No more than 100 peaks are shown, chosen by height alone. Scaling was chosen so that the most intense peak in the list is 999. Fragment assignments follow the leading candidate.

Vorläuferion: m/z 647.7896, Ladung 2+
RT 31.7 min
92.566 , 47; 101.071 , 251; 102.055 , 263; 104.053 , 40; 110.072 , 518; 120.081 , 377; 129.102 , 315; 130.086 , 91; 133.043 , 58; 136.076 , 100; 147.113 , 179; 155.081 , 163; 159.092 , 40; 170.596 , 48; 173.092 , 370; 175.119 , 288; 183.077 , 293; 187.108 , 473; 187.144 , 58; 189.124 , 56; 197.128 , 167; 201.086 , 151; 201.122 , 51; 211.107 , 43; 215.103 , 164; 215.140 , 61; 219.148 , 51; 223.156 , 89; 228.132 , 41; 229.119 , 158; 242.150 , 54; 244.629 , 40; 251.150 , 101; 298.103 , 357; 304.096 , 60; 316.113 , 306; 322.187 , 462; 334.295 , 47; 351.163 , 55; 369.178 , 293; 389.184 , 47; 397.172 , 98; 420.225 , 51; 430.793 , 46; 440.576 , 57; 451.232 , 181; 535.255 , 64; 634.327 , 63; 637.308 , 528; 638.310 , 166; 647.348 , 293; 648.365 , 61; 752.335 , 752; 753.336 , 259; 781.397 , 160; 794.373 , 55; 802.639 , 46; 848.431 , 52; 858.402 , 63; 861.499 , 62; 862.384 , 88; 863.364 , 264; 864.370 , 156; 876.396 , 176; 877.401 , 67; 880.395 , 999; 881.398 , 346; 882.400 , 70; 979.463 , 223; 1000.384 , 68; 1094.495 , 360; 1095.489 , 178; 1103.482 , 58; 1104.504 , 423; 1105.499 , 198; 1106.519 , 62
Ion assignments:
175.12  y1 +R
322.19  y2 +F
451.23  y3 +E
637.31  y4 +W
752.34  y5 +D
880.40  y6 +Q
979.46  y7 +V
1094.50  y8 +D
201.09  b2 +EA
316.11  b3 +D
862.38  y6-H2O
863.36  y6-NH3
183.08  b2-H2O
298.10  b3-H2O
397.17  b4-H2O
102.06  a1
173.09  a2
187.11  internal-DV-CO
215.10  internal-DV
228.13  internal-VQ
101.07  imm Q
120.08  imm F
159.09  imm W
638.31  y4 13C
753.34  y5 13C
864.37  y6-NH3 13C
881.40  y6 13C
882.40  y6 13C2
1095.49  y8 13C
Possible sequences:
1) EADVQDWEFR, high, 99%
Modifications: none
Theoretical neutral mass: 1293.5626 Da
Precursor mass error: +1.6 ppm
Intensity explained: 62%
Bond coverage: 8 of 9
Source protein: 182 kDa tankyrase-1-binding protein (TNKS1BP1, Q9C0C2)
Measured neutral mass: 1293.565 Da
Order not shown by the fragments: E1-A2

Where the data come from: Species: Homo sapiens. Conditions of this sample: run type: fraction series; strain: Hep3B; material: cells; health: hepatocellular carcinoma; method: Q Exactive, data-dependent LC-MS/MS; fraction: fraction 18. Precursor fragmentation: HCD.